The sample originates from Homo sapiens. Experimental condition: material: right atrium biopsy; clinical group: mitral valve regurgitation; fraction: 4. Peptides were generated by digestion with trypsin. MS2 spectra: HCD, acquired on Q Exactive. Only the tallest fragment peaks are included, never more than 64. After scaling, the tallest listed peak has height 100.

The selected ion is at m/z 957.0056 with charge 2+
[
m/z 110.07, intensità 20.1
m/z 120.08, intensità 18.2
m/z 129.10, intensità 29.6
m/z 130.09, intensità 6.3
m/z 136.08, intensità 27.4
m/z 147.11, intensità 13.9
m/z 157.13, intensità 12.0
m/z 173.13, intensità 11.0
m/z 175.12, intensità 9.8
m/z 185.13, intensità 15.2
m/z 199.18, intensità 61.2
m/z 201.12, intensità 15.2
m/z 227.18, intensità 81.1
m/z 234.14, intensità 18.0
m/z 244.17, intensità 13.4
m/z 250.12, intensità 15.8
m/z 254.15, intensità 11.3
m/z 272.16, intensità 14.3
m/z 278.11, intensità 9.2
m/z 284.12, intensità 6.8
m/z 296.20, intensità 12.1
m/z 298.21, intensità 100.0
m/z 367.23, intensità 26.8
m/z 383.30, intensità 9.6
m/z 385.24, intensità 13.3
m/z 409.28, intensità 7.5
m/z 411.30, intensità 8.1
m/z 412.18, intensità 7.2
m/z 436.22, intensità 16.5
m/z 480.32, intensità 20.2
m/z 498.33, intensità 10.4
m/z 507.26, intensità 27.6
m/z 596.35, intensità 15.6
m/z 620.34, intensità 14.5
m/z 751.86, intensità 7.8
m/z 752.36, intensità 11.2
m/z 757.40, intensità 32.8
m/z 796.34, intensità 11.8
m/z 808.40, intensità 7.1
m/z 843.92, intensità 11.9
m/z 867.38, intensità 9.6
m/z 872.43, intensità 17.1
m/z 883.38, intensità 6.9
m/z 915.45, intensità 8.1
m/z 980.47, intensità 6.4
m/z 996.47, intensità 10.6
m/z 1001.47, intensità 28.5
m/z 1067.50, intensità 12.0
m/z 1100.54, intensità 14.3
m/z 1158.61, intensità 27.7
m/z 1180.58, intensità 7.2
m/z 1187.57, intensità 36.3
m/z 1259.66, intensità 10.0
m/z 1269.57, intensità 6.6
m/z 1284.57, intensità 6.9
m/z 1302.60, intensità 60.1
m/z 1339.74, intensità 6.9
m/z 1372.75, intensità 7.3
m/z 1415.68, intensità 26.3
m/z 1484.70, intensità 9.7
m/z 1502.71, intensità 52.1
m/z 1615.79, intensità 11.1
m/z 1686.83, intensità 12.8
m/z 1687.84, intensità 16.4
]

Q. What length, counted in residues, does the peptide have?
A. Number of residues: 17.

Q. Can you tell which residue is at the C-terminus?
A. Lysine (K).

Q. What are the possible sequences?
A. LIALSIDSVEDHLAW(+15.99)SK
Match confidence: very likely, 90%

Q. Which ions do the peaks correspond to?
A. 110.07 = imm H | 129.10 = y1-H2O | 130.09 = y1-NH3 | 147.11 = y1 | 157.13 = internal-IA-CO | 173.13 = internal-LS-CO | 185.13 = internal-IA | 199.18 = a2 | 201.12 = internal-LS | 227.18 = b2 | 234.14 = y2 | 254.15 = internal-ALS-H2O | 272.16 = internal-ALS | 298.21 = b3 | 383.30 = a4 | 385.24 = internal-IALS | 411.30 = b4 | 436.22 = y3 | 480.32 = b5-H2O | 498.33 = b5 | 507.26 = y4 | 620.34 = y5 | 751.86 = y13 2+ | 752.36 = y13 2+ M+1 | 757.40 = y6 | 808.40 = y14 2+ | 843.92 = y15 2+ | 872.43 = y7 | 1001.47 = y8 | 1100.54 = y9 | 1187.57 = y10 | 1302.60 = y11 | 1415.68 = y12 | 1484.70 = y13-H2O | 1502.71 = y13 | 1615.79 = y14 | 1686.83 = y15 | 1687.84 = y15 M+1

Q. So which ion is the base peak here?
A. The signal at m/z 298.21 is annotated b3: the first 3 residues (LIA), charge 1+.